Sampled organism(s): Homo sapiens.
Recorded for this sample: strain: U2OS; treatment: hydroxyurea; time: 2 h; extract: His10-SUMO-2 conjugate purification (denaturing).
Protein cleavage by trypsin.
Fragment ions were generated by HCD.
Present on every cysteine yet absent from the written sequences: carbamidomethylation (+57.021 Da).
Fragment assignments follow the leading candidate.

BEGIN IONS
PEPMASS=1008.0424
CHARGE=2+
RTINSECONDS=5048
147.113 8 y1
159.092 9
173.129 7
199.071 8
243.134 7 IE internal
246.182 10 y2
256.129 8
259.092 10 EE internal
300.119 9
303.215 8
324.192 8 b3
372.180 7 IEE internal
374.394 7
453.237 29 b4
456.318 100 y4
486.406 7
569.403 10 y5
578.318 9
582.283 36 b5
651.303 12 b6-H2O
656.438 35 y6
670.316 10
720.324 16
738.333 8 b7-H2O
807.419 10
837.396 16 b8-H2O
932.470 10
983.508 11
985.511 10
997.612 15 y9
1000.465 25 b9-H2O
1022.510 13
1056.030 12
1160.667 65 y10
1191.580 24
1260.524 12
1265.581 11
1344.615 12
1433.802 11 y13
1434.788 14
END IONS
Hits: {"[Gln->pyro-Glu]-QVIEESSVYNQVSLPLVK": "high"}
Modified residues: cyclisation to pyroglutamate on the N-terminus; Monoisotopic mass: 2014.0623 Da; Precursor mass error: +4.0 ppm; Intensity explained: 64%; Source protein: DNA cross-link repair 1A protein (DCLRE1A, Q6PJP8); Organism: Homo sapiens